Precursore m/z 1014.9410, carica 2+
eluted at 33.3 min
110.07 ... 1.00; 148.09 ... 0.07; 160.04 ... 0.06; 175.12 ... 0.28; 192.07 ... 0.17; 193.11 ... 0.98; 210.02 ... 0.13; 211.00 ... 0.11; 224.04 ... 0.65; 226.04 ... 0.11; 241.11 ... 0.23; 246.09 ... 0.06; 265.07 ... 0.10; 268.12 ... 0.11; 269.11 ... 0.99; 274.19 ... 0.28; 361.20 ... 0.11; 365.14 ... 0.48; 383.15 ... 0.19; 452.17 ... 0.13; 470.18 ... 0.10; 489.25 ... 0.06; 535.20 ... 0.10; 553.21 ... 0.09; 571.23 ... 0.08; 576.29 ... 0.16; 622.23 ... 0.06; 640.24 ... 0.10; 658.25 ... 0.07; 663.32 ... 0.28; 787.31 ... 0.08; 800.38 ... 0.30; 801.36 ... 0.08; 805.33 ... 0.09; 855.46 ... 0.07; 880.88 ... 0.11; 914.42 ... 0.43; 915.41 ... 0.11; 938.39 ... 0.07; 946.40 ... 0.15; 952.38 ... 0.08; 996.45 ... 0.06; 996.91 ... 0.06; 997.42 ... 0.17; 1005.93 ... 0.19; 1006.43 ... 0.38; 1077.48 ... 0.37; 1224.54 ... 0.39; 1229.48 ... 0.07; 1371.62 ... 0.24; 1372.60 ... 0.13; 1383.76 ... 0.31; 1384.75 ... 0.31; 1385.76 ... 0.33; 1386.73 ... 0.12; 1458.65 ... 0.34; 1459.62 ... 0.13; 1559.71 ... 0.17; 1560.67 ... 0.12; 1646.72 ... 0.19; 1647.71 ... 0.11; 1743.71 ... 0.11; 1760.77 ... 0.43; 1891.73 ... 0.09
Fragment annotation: Imm-H 110.07; y(1)+ 175.12; a(2)+ 241.11; internal-MN 246.09; b(2)+ 269.11; y(2)+ 361.20; b(3)-H2O+ 365.14; b(3)+ 383.15; b(4)-H2O+ 452.17; b(4)+ 470.18; y(3)+ 489.25; b(5)-H2O+ 553.21; b(5)+ 571.23; y(4)+ 576.29; b(6)-H2O+ 640.24; b(6)+ 658.25; y(5)+ 663.32; b(7)-H2O+ 787.31; y(6)+ 800.38; b(7)+ 805.33; y(14)++ 880.88; y(7)+ 914.42; y(15)++ 946.40; b(8)+ 952.38; parent-H2O++ 1005.93; parent-NH3++ 1006.43; y(8)+ 1077.48; y(9)+ 1224.54; b(10)+ 1229.48; y(10)+ 1371.62; y(11)+ 1458.65; y(12)+ 1559.71; y(13)+ 1646.72; y(14)+ 1760.77
Match: HMNSTSFFYNHSSQWR
Confidence in the match: very strong
PTMs: none | Chemical formula: C90H121N27O26S | Precursor error: -1.1 ppm | Bonds covered: 15 of 15 | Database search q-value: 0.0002 | Observed mass: 2027.867 Da

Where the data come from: Protein cleavage by trypsin. Instrument: Q Exactive HF.